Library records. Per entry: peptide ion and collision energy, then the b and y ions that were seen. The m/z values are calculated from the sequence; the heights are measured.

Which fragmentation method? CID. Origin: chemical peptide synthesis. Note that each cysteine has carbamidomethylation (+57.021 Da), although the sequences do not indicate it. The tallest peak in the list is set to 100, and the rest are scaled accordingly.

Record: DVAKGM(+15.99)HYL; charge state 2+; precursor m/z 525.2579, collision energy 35
> [215.103, 14.0] b2
> [286.140, 4.0] b3
> [295.165, 24.0] y2
> [378.179, 29.0] b7++
> [382.692, 6.0] y6++
> [414.235, 6.0] b4
> [418.210, 36.0] y7++
> [432.224, 8.0] y3
> [459.711, 100.0] b8++
> [467.744, 32.0] y8++
> [471.256, 3.0] b5
> [579.260, 2.0] y4
> [618.292, 5.0] b6
> [636.281, 24.0] y5
> [755.350, 46.0] b7
> [764.376, 11.0] y6
> [835.413, 19.0] y7
> [918.414, 2.0] b8

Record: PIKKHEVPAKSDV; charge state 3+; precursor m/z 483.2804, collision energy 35
> [211.144, 7.0] b2
> [302.700, 3.0] b5++
> [308.669, 29.0] y6++
> [339.239, 2.0] b3
> [358.203, 5.0] y7++
> [367.221, 10.0] b6++
> [416.756, 100.0] b7++
> [448.240, 3.0] y4
> [465.282, 7.0] b8++
> [467.334, 4.0] b4
> [491.254, 5.0] y9++
> [500.801, 5.0] b9++
> [519.277, 4.0] y5
> [555.301, 2.0] y10++
> [564.848, 7.0] b10++
> [604.393, 2.0] b5
> [608.364, 2.0] b11++
> [616.330, 89.0] y6
> [619.349, 20.0] y11++
> [665.878, 5.0] b12++
> [675.891, 13.0] y12++
> [715.398, 9.0] y7
> [733.436, 2.0] b6
> [832.504, 9.0] b7
> [844.441, 2.0] y8
> [981.500, 1.0] y9

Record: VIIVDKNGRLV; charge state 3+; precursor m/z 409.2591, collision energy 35
> [213.160, 16.0] b2
> [326.244, 2.0] b3
> [401.233, 3.0] y7++
> [450.767, 9.0] y8++
> [498.303, 2.0] b9++
> [507.309, 100.0] y9++
> [563.851, 9.0] y10++

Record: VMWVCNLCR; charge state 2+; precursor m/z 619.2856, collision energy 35
> [231.116, 8.0] b2
> [335.150, 17.0] y2
> [417.195, 25.0] b3
> [448.234, 7.0] y3
> [504.231, 100.0] y7++
> [516.264, 20.0] b4
> [562.277, 21.0] y4
> [569.751, 17.0] y8++
> [676.295, 8.0] b5
> [722.307, 81.0] y5
> [790.337, 3.0] b6
> [821.376, 52.0] y6
> [903.422, 8.0] b7
> [1007.455, 58.0] y7
> [1063.452, 5.0] b8
> [1138.495, 1.0] y8

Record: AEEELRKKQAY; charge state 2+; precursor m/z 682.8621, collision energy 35
> [201.087, 2.0] b2
> [319.187, 4.0] y5++
> [330.130, 1.0] b3
> [364.682, 3.0] b6++
> [381.177, 6.0] y3
> [453.780, 10.0] y7++
> [459.172, 6.0] b4
> [492.777, 30.0] b8++
> [509.272, 22.0] y4
> [518.301, 17.0] y8++
> [556.807, 45.0] b9++
> [582.822, 73.0] y9++
> [592.325, 100.0] b10++
> [637.367, 16.0] y5
> [647.344, 12.0] y10++
> [728.357, 13.0] b6
> [793.468, 9.0] y6
> [856.452, 23.0] b7
> [906.552, 6.0] y7
> [984.547, 52.0] b8
> [1035.595, 5.0] y8
> [1112.606, 2.0] b9
> [1164.637, 4.0] y9

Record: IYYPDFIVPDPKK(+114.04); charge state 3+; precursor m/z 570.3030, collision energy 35
> [243.655, 3.0] y3++
> [261.156, 8.0] y1
> [277.155, 11.0] b2
> [349.695, 64.0] y5++
> [389.251, 5.0] y2
> [399.229, 14.0] y6++
> [440.218, 11.0] b3
> [455.771, 3.0] y7++
> [486.303, 24.0] y3
> [529.306, 7.0] y8++
> [537.271, 4.0] b4
> [586.819, 3.0] y9++
> [601.330, 10.0] y4
> [635.346, 18.0] y10++
> [652.298, 5.0] b5
> [698.383, 100.0] y5
> [716.877, 64.0] y11++
> [724.877, 16.0] b12++
> [797.452, 9.0] y6
> [798.409, 17.0] y12++
> [799.366, 12.0] b6
> [910.536, 1.0] y7
> [912.450, 44.0] b7
> [1011.519, 21.0] b8

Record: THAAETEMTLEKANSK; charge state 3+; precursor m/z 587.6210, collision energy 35
> [239.114, 13.0] b2
> [310.151, 4.0] b3
> [348.188, 1.0] y3
> [395.227, 1.0] y7++
> [419.225, 3.0] y4
> [445.751, 2.0] y8++
> [486.708, 1.0] b9++
> [510.231, 2.0] b5
> [511.271, 6.0] y9++
> [547.320, 4.0] y5
> [575.792, 9.0] y10++
> [626.316, 3.0] y11++
> [676.362, 5.0] y6
> [690.837, 4.0] y12++
> [726.356, 20.0] y13++
> [740.321, 5.0] b7
> [761.875, 100.0] y14++
> [764.359, 2.0] b14++
> [789.446, 4.0] y7
> [807.875, 2.0] b15++
> [871.361, 2.0] b8
> [890.494, 3.0] y8
> [972.409, 2.0] b9
> [1021.535, 2.0] y9